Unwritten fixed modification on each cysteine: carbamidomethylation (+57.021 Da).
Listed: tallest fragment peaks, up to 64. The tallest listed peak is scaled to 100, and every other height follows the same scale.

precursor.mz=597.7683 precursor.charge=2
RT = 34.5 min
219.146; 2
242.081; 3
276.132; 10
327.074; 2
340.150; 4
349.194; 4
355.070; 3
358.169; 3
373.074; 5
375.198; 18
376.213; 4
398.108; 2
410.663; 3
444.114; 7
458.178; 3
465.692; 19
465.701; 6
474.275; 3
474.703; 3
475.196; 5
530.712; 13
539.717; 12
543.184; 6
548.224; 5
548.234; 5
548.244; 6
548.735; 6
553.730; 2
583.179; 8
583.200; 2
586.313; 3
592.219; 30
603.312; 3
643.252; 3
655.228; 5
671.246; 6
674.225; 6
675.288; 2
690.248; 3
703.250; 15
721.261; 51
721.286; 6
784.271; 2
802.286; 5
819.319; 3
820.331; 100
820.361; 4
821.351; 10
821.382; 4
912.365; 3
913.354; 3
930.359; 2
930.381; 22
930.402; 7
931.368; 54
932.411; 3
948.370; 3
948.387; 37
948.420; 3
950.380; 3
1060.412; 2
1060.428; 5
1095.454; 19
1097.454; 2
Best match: VFQVEY(ph)AMK - 99%
Modifications: phosphorylation on Y6
Chemical formula: C52H80N11O17PS
Calculated mass: 1193.5192 Da
Error: +2.4 ppm
Intensity explained: 71%
Species: Homo sapiens
Order not shown by the fragments: A7-K9
Fragment ions: y3 = 349.194, y4 = 592.219, y5 = 721.261, y6 = 820.331, y6^2 = 410.663, y7 = 948.387, y7^2 = 474.703, y8 = 1095.454, y8^2 = 548.234, b3 = 375.198, b4 = 474.275, b5 = 603.312, y5-H2O = 703.250, y7-H2O = 930.381, y7-NH3 = 931.368, y7-H2O^2 = 465.692, y8-NH3^2 = 539.717, b3-NH3 = 358.169, a2 = 219.146, internal FQ = 276.132, internal EY(ph)A = 444.114, internal VEY(ph)A = 543.184, y8^2 M+1 = 548.735

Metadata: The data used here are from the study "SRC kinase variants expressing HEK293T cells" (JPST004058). Source organism: Homo sapiens. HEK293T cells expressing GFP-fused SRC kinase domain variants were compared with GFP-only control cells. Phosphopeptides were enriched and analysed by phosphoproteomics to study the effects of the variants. Conditions of this sample: strain: HEK293T; material: cell lysate; extract: TiO2 phosphopeptide enrichment. The peptides come from proteins digested with trypsin.